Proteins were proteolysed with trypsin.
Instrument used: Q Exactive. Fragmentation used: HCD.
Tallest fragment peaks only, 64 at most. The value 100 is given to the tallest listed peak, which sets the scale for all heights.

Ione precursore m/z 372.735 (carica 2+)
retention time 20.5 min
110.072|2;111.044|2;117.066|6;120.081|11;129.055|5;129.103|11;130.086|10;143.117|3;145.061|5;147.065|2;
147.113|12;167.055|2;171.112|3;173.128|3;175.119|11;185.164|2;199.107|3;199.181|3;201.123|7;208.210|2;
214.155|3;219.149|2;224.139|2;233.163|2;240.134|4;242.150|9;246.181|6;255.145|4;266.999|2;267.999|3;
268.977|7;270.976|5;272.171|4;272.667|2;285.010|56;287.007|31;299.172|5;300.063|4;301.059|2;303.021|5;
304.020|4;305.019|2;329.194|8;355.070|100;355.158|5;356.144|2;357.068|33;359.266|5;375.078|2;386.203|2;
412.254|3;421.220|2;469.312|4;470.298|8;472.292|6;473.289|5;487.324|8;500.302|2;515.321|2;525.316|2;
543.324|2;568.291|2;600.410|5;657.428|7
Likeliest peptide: SGIQIVK
Certainty: near certain, 99%
Theoretical neutral mass: 743.4541 Da; Share of listed intensity explained: 19%; Backbone bonds with an ion: 6 of 6; Precursor neutral mass: 743.455 Da; Residues whose order the peaks leave open: none
Explained peaks: 117.07 is a2 | 129.10 is y1-H2O | 130.09 is y1-NH3 | 145.06 is b2 | 147.11 is y1 | 240.13 is b3-H2O | 246.18 is y2 | 359.27 is y3 | 386.20 is b4 | 469.31 is y4-H2O | 470.30 is y4-NH3 | 487.32 is y4 | 600.41 is y5 | 657.43 is y6